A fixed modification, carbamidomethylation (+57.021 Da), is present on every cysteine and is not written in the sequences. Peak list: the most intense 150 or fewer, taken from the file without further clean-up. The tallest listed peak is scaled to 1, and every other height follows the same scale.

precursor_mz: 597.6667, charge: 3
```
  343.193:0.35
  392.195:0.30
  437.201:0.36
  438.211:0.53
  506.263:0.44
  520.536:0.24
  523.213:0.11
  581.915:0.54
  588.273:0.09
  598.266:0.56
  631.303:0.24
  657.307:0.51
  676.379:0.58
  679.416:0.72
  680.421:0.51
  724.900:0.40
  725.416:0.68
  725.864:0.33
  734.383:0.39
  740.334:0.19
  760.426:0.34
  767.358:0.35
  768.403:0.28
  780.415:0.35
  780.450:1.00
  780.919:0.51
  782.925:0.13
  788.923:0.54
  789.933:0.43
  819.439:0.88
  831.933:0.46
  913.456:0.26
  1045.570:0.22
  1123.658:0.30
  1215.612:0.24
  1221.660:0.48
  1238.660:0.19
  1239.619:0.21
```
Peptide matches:
#1 TLQPLDTETIFASVKK	fairly confident
Monoisotopic mass: 1789.9826 Da | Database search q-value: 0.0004
Identified fragments: y6 at 679.416; y12++ at 676.379; y14++ at 788.923; int PLDTET at 657.307; y6 M+1 at 680.421; y14-NH3++ M+1 at 780.919; y11-NH3 at 1221.660; y13++ at 724.900; b3 at 343.193; y14-NH3++ at 780.415; y10 at 1123.658; y11 at 1238.660

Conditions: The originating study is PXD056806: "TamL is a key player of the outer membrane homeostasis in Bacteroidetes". In terms of species, the sample is from Flavobacterium johnsoniae. Proteins were cut into peptides with trypsin. The instrument in this experiment was timsTOF Pro.